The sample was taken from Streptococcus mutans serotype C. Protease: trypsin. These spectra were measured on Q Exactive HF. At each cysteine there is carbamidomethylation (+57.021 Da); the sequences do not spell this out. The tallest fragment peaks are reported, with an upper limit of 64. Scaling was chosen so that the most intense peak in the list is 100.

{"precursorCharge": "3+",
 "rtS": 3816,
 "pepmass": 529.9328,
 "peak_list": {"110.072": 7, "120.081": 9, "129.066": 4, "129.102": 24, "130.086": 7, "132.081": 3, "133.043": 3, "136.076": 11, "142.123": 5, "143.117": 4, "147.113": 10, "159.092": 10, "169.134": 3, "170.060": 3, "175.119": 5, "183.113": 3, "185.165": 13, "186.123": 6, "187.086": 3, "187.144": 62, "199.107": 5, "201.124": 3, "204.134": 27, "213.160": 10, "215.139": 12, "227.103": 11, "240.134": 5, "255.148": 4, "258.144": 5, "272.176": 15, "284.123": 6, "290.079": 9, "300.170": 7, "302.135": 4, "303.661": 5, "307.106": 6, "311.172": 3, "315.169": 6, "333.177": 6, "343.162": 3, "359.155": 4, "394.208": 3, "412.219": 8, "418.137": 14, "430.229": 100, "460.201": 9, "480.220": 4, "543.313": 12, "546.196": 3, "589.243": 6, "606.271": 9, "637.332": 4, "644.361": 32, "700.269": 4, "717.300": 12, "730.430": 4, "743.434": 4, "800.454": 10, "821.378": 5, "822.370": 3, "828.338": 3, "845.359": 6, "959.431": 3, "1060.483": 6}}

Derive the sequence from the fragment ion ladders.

Taking the precursor at m/z 529.9328 with its charge of 3+, we get a neutral mass of 1586.777 Da.

From a start of water plus a proton (19.018), the y ions read from the C-terminal end:
y1 147.113: +128.095 = K
y2 204.134: +57.021 = G
y3 333.177: +129.043 = E
y4 430.229: +97.052 = P
y5 543.313: +113.084 = L/I
y6 644.361: +101.048 = T
y7 743.434: +99.073 = V
y8 800.454: +57.020 = G
End of the y ladder to MH+: 787.33 = a gap, left open

b series | from N-terminus | start H+ (1.007):
b2 300.170: +299.163 = a gap that fits L/I + W (order open)
b3 460.201: +160.031 = C(+57.02)
b4 589.243: +129.042 = E
b5 717.300: +128.057 = Q
b 845.359: +128.059 = a gap that fits Q, or A + G (order open)

From b 717.300, y 800.454 and the neutral mass: 71.04 = A

The steps fix (299.163 Da)CEQAGVTLPEGK, where a mass stands for residues that they leave open. Mass does not tell L from I, so L stands for either.

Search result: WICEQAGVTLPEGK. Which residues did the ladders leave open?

WI weighs 299.163, for the gap of 299.163.
Whole peptide: calculated 1586.776 Da, measured 1586.777.

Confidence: near certain, 99%
Assigned peaks:
  129.066 internal-AG
  129.102 y1-H2O
  130.086 y1-NH3
  133.043 C(cam) immonium
  147.113 y1
  159.092 W immonium
  183.113 internal-VT-H2O
  186.123 y2-H2O
  187.144 internal-TL-CO
  199.107 internal-PE-CO
  201.124 internal-VT
  204.134 y2
  215.139 internal-TL
  227.103 internal-PE
  240.134 internal-GVT-H2O
  258.144 internal-GVT
  272.176 a2
  284.123 internal-PEG
  290.079 internal-CE
  300.170 b2
  315.169 y3-H2O
  333.177 y3
  412.219 y4-H2O
  418.137 internal-CEQ
  430.229 y4
  460.201 b3
  543.313 y5
  589.243 b4
  644.361 y6
  700.269 b5-NH3
  717.300 b5
  743.434 y7
  800.454 y8
  828.338 b7-NH3
  845.359 b7